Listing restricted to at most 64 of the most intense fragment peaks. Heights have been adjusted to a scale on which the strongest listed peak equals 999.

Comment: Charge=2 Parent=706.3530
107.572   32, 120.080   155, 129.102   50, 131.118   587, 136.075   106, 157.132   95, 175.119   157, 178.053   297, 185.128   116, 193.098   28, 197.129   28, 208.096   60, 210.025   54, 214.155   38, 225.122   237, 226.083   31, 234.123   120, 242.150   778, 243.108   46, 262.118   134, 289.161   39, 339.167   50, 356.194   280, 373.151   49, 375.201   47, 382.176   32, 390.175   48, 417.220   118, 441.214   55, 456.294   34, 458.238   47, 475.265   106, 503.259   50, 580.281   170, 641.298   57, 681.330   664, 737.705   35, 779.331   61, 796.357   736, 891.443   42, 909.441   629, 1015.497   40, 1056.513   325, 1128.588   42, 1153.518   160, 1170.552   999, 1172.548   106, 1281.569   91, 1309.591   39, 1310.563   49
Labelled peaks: 175.12 [y1+], 289.16 [y2+], 417.22 [y3+], 580.28 [y4+], 681.33 [y5+], 796.36 [y6+], 909.44 [y7+], 1056.51 [y8+], 1170.55 [y9+], 242.15 [b2+], 356.19 [b3+], 503.26 [b4+], 779.33 [y6-NH3+], 1153.52 [y9-NH3+], 641.30 [y10-NH3++], 225.12 [b2-NH3+], 339.17 [b3-NH3+], 214.16 [a2+], 475.27 [a4+], 234.12 [int. NF-CO], 243.11 [int. QN], 262.12 [int. NF], 375.20 [int. NFL], 390.18 [int. QNF], 120.08 [imm F], 136.08 [imm Y]
Sequences that fit:
- LQNFLDTYQNR (high, 99%)
Mods: none
Molecular formula: C62H94N18O20
Calculated mass: 1410.6892 Da
Precursor mass error: +1.6 ppm
Matched intensity: 76%
Taxon: Amycolatopsis mediterranei

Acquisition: In terms of species, the sample is from Amycolatopsis mediterranei S699. Experimental condition: material: cells. The protein sample was treated with trypsin for digestion. MS used: Q Exactive.